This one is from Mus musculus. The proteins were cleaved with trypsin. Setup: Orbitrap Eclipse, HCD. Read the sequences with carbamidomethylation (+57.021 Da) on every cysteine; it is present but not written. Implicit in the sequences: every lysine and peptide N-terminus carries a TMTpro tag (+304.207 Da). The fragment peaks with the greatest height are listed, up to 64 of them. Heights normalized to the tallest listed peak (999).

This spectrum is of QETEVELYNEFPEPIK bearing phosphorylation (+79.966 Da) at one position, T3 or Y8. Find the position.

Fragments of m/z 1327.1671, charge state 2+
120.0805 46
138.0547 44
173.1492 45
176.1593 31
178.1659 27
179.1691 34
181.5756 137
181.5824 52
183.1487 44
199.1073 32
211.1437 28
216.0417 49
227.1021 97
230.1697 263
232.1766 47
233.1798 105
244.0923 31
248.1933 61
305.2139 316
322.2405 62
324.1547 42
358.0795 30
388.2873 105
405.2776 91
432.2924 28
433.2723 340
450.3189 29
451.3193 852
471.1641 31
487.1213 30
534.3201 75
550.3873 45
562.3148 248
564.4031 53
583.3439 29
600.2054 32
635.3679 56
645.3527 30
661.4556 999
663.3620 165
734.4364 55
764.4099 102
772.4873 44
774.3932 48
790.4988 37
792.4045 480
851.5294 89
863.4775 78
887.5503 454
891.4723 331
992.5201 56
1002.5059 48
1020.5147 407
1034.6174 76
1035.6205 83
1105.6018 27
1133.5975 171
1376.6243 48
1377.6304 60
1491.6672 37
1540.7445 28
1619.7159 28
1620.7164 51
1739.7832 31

On the basis of b4 at 792.4045, b6 at 1020.5147 and b7 at 1133.5975, the site that fits is Y8, not T3. The peptide is QETEVELY[+79.9663]NEFPEPIK; the site is Y8.

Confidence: firm, 99%
Ion assignments:
120.0805 → F immonium
183.1487 → int(PI-CO)
199.1073 → int(PE-CO)
211.1437 → int(PI)
216.0417 → Y(ph) immonium
227.1021 → int(PE)
244.0923 → int(NE)
305.2139 → tag ion
324.1547 → int(PEP)
358.0795 → int(Y[+79.9663]N)
405.2776 → a1
433.2723 → b1
451.3193 → y1
471.1641 → int(LY[+79.9663]N)
487.1213 → int(Y[+79.9663]NE)
534.3201 → a2
562.3148 → b2
564.4031 → y2
600.2054 → int(ELY[+79.9663]N)
635.3679 → a3
645.3527 → b3-H2O
661.4556 → y3
663.3620 → b3
764.4099 → a4
772.4873 → y4-H2O
774.3932 → b4-H2O
790.4988 → y4
792.4045 → b4
863.4775 → a5
887.5503 → y5
891.4723 → b5
992.5201 → a6
1002.5059 → b6-H2O
1020.5147 → b6
1034.6174 → y6
1035.6205 → y6+i
1105.6018 → a7
1133.5975 → b7
1376.6243 → b8
1377.6304 → b8+i
1619.7159 → b10
1620.7164 → b10+i